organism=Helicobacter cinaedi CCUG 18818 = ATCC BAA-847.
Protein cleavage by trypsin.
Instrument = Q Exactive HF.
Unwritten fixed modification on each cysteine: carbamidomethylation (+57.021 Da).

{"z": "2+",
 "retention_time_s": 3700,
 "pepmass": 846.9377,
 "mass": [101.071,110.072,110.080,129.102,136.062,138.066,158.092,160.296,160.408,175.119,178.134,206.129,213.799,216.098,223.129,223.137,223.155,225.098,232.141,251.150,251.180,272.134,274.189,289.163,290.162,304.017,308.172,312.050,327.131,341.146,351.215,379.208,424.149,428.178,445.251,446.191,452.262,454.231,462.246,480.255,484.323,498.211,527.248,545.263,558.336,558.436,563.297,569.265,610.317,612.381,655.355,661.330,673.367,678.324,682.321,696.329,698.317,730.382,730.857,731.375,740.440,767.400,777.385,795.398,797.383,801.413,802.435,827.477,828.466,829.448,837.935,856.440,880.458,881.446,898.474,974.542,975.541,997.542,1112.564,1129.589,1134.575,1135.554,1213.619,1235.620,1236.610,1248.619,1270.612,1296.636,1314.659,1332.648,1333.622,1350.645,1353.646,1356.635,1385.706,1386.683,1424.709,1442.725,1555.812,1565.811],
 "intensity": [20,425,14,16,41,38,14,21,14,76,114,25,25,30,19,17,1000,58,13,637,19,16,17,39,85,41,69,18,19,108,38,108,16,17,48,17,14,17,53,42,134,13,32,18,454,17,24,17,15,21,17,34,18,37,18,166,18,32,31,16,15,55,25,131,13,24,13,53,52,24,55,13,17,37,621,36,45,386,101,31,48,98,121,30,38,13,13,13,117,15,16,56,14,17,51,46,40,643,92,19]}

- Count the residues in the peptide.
  Residue count: 18.

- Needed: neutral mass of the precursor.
  It is 1691.861 Da, since (m/z − 1.00728) × 2 gives that value.

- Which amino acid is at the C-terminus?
  Residue: arginine (R).

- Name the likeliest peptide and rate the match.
  1. HIGATTDVPAGDIGVGGR, probability 0.99

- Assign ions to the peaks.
  110.072: imm. H
158.092: y1-NH3
175.119: y1
223.155: a2
232.141: y2
251.150: b2
272.134: y3-NH3
289.163: y3
290.162: b3-H2O
308.172: b3
341.146: int PAGD
351.215: a4
379.208: b4
445.251: y5
452.262: a5
454.231: int PAGDI
462.246: b5-H2O
480.255: b5
558.336: y6
563.297: b6-H2O
655.355: y7-H2O
673.367: y7
678.324: b7-H2O
696.329: b7
730.382: y8
731.375: b16++
767.400: a8
777.385: b8-H2O
795.398: b8
801.413: y9
837.935: parent-H2O++
880.458: y10-H2O
881.446: y10-NH3
898.474: y10
997.542: y11
1112.564: y12
1135.554: b12
1213.619: y13
1248.619: b13
1296.636: y14-H2O
1314.659: y14
1385.706: y15
1386.683: b15-H2O
1424.709: y16-H2O
1442.725: y16
1555.812: y17

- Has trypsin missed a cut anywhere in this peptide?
  No.

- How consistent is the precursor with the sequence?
  Error in ppm: +1.0 (calculated m/z 846.9368).

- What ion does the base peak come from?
  m/z 223.155 corresponds to a2, i.e. the first 2 residues (HI), charge 1+, minus CO.

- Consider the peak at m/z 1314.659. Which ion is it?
  The signal at m/z 1314.659 is annotated y14: the last 14 residues (TTDVPAGDIGVGGR), charge 1+.